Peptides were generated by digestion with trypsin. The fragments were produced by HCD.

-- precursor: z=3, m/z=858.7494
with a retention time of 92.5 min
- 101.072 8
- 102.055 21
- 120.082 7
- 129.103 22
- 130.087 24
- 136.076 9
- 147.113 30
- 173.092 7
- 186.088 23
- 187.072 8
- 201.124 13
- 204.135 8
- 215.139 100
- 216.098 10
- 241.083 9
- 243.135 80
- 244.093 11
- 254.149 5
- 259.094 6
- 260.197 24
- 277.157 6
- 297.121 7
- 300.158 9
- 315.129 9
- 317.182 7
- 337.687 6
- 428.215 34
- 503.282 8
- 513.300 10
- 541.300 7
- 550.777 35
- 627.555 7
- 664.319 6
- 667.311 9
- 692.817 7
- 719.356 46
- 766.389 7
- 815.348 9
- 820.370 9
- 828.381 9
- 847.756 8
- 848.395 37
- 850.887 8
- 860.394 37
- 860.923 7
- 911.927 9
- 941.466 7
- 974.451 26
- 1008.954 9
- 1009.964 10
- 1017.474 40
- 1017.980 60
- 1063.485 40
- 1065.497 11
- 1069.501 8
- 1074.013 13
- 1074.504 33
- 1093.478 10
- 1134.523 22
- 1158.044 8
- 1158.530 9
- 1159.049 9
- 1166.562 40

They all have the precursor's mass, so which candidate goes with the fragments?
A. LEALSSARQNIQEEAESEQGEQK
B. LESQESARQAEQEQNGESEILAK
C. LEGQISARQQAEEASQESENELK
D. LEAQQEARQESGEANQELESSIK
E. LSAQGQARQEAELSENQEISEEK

Selected: C, LEGQISARQQAEEASQESENELK. For the b and y ions, the match counts are 4 for A, 4 for B, 16 for C, 6 for D and 2 for E.

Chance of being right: 99%
Peak annotations: 215.139: a2, 243.135: b2, 1017.980: y18 2+ M+1, 719.356: y6, 1166.562: y21 2+, 1063.485: y9, 1017.474: y18 2+, 860.394: y15 2+, 848.395: y7, 428.215: b4, 147.113: y1, 260.197: y2, 130.087: y1-NH3, 186.088: int GQ, 129.103: y1-H2O, 1134.523: y10, 102.055: E immonium, 201.124: int IS, 1074.013: y19 2+, 244.093: int EN, 1065.497: y19-NH3 2+, 216.098: int SQ, 241.083: int EE-H2O, 1008.954: y18-NH3 2+, 315.129: int EGQ, 300.158: b3, 187.072: int EG, 503.282: y4, 101.072: Q immonium, 1158.044: b21 2+, 541.300: b5, 297.121: int EGQ-H2O, 259.094: int EE